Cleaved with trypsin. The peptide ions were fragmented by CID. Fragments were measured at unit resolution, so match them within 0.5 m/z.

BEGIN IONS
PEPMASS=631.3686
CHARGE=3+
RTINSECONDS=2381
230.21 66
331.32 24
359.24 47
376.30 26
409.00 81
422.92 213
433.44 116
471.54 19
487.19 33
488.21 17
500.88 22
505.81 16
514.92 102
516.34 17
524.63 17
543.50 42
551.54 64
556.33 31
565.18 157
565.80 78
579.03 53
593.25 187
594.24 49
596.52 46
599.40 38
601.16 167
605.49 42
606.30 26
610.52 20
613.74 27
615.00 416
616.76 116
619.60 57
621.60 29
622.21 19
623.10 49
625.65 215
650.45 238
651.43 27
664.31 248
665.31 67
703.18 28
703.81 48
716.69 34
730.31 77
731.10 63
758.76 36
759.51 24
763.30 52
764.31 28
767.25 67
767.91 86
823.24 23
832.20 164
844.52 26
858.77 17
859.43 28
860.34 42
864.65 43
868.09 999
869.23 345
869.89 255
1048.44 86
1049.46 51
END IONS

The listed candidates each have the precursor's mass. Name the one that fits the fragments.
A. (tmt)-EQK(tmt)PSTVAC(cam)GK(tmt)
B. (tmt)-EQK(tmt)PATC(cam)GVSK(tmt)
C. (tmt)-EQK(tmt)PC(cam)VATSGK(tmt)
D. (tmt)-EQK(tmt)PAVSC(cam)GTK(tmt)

It is A, (tmt)-EQK(tmt)PSTVAC(cam)GK(tmt). The number of matched b and y ions is 21 for A, 12 for B, 16 for C and 13 for D.

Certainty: 0.99
Peaks accounted for: 376.30: y1 +K(tmt); 593.25: y3 +C(cam)G; 664.31: y4 +A; 763.30: y5 +V; 1048.44: y8 +PST; 767.91: y10++ +QK(tmt); 487.19: b2 +(tmt)-EQ; 844.52: b3 +K(tmt); 422.92: b3++; 514.92: b5++ +PS; 565.18: b6++ +T; 615.00: b7++ +V; 650.45: b8++ +A; 730.31: b9++ +C(cam); 625.65: parent-H2O+++; 594.24: y3 isotope; 665.31: y4 isotope; 764.31: y5 isotope; 1049.46: y8 isotope